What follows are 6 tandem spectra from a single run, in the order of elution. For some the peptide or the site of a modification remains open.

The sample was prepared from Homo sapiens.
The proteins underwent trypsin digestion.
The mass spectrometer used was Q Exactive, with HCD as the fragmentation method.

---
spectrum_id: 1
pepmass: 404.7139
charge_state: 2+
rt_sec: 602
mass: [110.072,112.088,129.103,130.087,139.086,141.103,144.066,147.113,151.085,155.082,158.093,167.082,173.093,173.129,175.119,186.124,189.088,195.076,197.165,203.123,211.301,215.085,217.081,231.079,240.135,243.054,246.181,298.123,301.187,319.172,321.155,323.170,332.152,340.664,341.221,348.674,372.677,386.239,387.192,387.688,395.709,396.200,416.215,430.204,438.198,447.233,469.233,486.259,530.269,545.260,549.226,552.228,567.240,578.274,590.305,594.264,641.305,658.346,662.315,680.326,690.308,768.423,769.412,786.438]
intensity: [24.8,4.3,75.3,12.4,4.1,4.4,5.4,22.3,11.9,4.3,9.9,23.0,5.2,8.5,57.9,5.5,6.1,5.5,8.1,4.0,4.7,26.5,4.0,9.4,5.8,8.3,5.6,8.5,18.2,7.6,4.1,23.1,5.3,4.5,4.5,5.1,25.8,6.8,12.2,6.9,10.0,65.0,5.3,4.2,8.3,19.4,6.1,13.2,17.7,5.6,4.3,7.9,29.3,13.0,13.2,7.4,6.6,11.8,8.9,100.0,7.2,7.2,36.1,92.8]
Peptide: KLEDGPK with a sodium ion in place of a proton (+21.982 Da) (unlocalised) (0.90)
Labelled peaks: y1-H2O at 129.10; y1-NH3 at 130.09; y1 at 147.11; y3 at 301.19; y6-NH3++ at 332.15; y6++ at 340.66; p-H2O++ at 395.71; p-NH3++ at 396.20; y4 at 438.20; y5-H2O at 549.23; y5 at 567.24; b6 at 662.32; y6 at 680.33

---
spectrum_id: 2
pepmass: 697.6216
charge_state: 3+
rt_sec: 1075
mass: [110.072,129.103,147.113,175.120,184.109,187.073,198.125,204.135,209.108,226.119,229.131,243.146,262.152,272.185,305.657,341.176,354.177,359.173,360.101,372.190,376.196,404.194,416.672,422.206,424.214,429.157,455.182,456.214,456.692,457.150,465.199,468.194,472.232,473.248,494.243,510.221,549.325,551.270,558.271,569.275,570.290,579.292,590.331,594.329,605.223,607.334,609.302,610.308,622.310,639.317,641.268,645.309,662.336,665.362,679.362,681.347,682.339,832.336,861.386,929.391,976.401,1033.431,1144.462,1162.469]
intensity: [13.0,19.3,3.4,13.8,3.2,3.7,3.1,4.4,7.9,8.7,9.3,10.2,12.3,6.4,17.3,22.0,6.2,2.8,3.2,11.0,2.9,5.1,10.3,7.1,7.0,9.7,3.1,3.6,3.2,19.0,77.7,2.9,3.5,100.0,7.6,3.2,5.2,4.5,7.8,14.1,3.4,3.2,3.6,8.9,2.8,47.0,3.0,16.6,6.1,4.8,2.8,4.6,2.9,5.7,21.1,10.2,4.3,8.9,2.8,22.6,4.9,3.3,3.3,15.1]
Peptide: NKEWSSEDGEPC[Trioxidation]AHPNSR (0.90)
Modified residues: trioxidation on C12 | Molecular formula: C83H123N27O35S | Backbone bonds with an ion: 15 of 17 | Protein's organism: Homo sapiens | Order not fixed by the main ion series: N1-K2, S6-E7
Labelled peaks: Imm-H at 110.07; y1 at 175.12; internal-GE at 187.07; b2-NH3 at 226.12; b2 at 243.15; y2 at 262.15; y5++ at 305.66; y6++ at 341.18; b3-H2O at 354.18; y3-NH3 at 359.17; internal-C[Trioxidation]AH at 360.10; b3 at 372.19; y3 at 376.20; y7++ at 416.67; y8-NH3++ at 456.69; internal-PC[Trioxidation]AH at 457.15; y8++ at 465.20; y4 at 473.25; b4 at 558.27; y5 at 610.31; b5 at 645.31; y6 at 681.35; y7 at 832.34; b7 at 861.39; y8 at 929.39; b8 at 976.40; b9 at 1033.43; b10-H2O at 1144.46; b10 at 1162.47

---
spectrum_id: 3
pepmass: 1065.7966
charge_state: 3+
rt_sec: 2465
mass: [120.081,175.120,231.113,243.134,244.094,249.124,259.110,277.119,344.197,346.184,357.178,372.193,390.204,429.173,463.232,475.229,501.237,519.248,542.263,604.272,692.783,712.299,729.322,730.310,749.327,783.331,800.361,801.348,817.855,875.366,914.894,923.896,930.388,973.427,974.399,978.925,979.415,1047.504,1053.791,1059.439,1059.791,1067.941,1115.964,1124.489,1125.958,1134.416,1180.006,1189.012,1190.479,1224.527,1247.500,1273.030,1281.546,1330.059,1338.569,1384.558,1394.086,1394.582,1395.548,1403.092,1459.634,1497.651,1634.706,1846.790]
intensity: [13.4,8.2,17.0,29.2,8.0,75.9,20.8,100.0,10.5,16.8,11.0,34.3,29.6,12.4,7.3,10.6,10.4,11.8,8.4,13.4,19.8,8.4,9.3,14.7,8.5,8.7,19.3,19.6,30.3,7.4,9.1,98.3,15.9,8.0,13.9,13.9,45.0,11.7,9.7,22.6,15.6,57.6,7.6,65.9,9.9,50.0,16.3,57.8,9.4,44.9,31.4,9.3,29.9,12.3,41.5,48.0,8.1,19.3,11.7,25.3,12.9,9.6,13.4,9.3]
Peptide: EFLENN[Ammonia-loss]AELC[Carbamidomethyl]QPDHIHIC[Carbamidomethyl]DGSEEENGR (0.15); else EFLEN[Ammonia-loss]NAELC[Carbamidomethyl]QPDHIHIC[Carbamidomethyl]DGSEEENGR (0.15)
Labelled peaks (first sequence): Imm-F at 120.08; y1 at 175.12; internal-LE at 243.13; internal-EN at 244.09; a2 at 249.12; b2-H2O at 259.11; b2 at 277.12; y3 at 346.18; internal-LEN at 357.18; b3-H2O at 372.19; b3 at 390.20; internal-PDHI at 463.23; y4 at 475.23; b4-H2O at 501.24; b4 at 519.25; y5 at 604.27; y12-H2O++ at 692.78; b6-H2O at 712.30; b6 at 730.31; y13-H2O++ at 749.33; b7-H2O at 783.33; b7 at 801.35; y14-H2O++ at 817.86; y15-H2O++ at 875.37; y16-H2O++ at 923.90; b8 at 930.39; p-H2O+++ at 1059.79; y18-H2O++ at 1067.94; y19-H2O++ at 1124.49; y10-H2O at 1134.42; b20-NH3++ at 1180.01; y20-H2O++ at 1189.01; y21-H2O++ at 1224.53; y11-H2O at 1247.50; y22-H2O++ at 1273.03; y23-H2O++ at 1330.06; y12-H2O at 1384.56; y24-H2O++ at 1394.58; y13-H2O at 1497.65; y14-H2O at 1634.71; y16-H2O at 1846.79

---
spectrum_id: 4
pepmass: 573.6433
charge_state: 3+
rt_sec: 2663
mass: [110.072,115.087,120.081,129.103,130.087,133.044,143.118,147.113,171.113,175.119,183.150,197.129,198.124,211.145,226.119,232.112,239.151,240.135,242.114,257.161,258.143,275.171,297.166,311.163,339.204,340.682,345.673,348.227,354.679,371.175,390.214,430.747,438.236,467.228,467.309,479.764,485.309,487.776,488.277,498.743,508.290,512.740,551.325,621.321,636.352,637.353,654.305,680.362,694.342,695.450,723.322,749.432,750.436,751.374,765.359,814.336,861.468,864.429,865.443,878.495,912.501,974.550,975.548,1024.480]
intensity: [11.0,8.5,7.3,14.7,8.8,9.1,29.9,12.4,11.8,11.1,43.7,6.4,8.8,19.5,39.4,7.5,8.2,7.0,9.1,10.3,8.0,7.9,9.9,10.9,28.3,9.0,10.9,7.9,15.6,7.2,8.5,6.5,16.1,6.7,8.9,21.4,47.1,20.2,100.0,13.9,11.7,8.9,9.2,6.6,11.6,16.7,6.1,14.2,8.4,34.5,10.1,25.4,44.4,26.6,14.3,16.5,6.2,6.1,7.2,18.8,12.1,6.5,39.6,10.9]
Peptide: C[Carbamidomethyl]LHSVGC[Carbamidomethyl]PLPLQKPL (0.45)
Labelled peaks: Imm-H at 110.07; a1 at 133.04; y2-H2O at 211.15; y6++ at 348.23; y4 at 485.31; b9++ at 512.74; b6 at 654.31; y6 at 695.45; b7 at 814.34; b9 at 1024.48

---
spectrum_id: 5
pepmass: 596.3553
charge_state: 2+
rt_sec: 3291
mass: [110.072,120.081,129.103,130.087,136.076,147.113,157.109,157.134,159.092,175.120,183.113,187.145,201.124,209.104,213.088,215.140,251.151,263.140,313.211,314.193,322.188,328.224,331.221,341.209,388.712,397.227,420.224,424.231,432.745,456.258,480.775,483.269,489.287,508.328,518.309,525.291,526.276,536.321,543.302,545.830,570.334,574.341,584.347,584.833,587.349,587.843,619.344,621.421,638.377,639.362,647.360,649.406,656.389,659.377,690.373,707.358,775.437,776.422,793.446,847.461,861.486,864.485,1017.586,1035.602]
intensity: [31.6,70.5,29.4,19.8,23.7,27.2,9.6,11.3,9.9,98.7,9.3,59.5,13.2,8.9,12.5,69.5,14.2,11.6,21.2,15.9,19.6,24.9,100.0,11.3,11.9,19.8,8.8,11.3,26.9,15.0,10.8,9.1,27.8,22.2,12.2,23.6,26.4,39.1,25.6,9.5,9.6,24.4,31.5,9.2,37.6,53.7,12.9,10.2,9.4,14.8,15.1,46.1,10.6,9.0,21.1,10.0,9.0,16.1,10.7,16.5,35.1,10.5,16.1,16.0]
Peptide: TLIAHLPDRR (0.99)
Modified residues: none | Molecular formula: C52H90N18O14 | Backbone bonds with an ion: 8 of 9 | Protein's organism: Homo sapiens | Order not fixed by the main ion series: P7-D8
Labelled peaks: Imm-H at 110.07; y1-H2O at 157.11; y1 at 175.12; a2 at 187.15; internal-AH at 209.10; internal-PD at 213.09; b2 at 215.14; internal-HL at 251.15; y2-H2O at 313.21; y2-NH3 at 314.19; internal-IAH at 322.19; b3 at 328.22; y2 at 331.22; y6-NH3++ at 388.71; y6++ at 397.23; y7-NH3++ at 424.23; y7++ at 432.75; y8-NH3++ at 480.78; y8++ at 489.29; a5 at 508.33; b5-H2O at 518.31; y4-H2O at 525.29; y4-NH3 at 526.28; b5 at 536.32; y4 at 543.30; y9++ at 545.83; p-H2O++ at 587.35; p-NH3++ at 587.84; y5-H2O at 638.38; y5-NH3 at 639.36; b6 at 649.41; y5 at 656.39; y6-H2O at 775.44; y6-NH3 at 776.42; y6 at 793.45; y7-NH3 at 847.46; b8 at 861.49; y7 at 864.49; b9 at 1017.59

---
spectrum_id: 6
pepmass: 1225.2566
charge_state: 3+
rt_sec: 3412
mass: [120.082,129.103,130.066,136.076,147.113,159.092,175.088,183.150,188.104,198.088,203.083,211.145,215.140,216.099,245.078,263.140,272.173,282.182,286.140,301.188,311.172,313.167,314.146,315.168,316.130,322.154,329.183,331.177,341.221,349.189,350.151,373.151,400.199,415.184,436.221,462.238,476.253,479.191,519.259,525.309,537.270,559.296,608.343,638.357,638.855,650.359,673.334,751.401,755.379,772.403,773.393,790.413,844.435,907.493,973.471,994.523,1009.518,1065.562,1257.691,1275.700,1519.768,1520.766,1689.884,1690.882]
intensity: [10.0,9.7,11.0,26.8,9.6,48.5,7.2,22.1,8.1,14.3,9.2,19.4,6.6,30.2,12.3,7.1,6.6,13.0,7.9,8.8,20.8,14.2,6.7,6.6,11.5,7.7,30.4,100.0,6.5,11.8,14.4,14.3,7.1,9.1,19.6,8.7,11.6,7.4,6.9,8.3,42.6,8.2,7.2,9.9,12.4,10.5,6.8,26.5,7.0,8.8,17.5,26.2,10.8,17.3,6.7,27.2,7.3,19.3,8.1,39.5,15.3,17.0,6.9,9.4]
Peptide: NTIFTNVAETSDGGVYWEGIDEPLASGVTITSW[Oxidation]K (0.40)
Labelled peaks: Imm-F at 120.08; y1-H2O at 129.10; Imm-Y at 136.08; y1 at 147.11; Imm-W at 159.09; internal-PL-CO at 183.15; a2 at 188.10; b2-H2O at 198.09; internal-PL at 211.15; internal-TI at 215.14; b2 at 216.10; internal-DE at 245.08; internal-VY at 263.14; internal-PLA at 282.18; internal-GID at 286.14; a3 at 301.19; b3-H2O at 311.17; internal-TNV at 315.17; internal-WE at 316.13; internal-YW-CO at 322.15; b3 at 329.18; y2-H2O at 331.18; y2 at 349.19; internal-YW at 350.15; internal-WEG at 373.15; internal-EGID at 415.18; y3 at 436.22; internal-FTNV at 462.24; b4 at 476.25; internal-YWE at 479.19; y4-H2O at 519.26; internal-PLASGV at 525.31; y4 at 537.27; y12++ at 638.36; y12++ isotope at 638.86; y5 at 650.36; b6-H2O at 673.33; y6 at 751.40; b7-H2O at 772.40; b7-NH3 at 773.39; b7 at 790.41; y8 at 907.49; b9-NH3 at 973.47; y9 at 994.52; y10 at 1065.56; y12-H2O at 1257.69; y12 at 1275.70; y14 at 1519.77; y14 isotope at 1520.77; y16 at 1689.88; y16 isotope at 1690.88